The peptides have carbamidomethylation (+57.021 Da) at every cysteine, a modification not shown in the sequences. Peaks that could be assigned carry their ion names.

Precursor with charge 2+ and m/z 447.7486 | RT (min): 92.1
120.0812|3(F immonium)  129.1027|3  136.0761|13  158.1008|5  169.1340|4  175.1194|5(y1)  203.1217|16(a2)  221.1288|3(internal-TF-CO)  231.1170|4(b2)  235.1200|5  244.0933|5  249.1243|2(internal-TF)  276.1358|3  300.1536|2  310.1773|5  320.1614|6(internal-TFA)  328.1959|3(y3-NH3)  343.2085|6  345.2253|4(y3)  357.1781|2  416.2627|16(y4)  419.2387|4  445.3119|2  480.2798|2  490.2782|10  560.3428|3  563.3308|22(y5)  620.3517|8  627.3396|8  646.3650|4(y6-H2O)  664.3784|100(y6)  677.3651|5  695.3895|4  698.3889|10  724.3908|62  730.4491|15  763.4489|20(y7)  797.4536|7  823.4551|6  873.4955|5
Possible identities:
1) MVTFAIGR 99%
Mods: none
Formula: C40H67N11O10S
From protein: Emp24/gp25L/p24 family protein (BN1205_094830, B6KAE3)
Measured neutral mass: 893.483 Da
Stretches of unproven order: I6-G7
Likely also present: YGGELVPHFPAR/3 at m/z 448.24, with y3 343.21, y4 490.28, y5 627.34, y6 724.39, y7 823.46

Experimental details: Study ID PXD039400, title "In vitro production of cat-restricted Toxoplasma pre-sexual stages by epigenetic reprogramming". Species listed for the study: Homo sapiens and Toxoplasma gondii RH. The sample: strain: RH AP2XII-1 mAID / AP2XI-2 mAID; material: infected human foreskin fibroblast cells; genotype: AP2XII-1 and AP2XI-2 conditional double knockdown (auxin-inducible degron); treatment: indole-3-acetic acid (AP2 depletion); time: 48 h; medium: DMEM with 10% fetal bovine serum. The peptides come from proteins digested with trypsin. Acquisition was done on Q Exactive HF.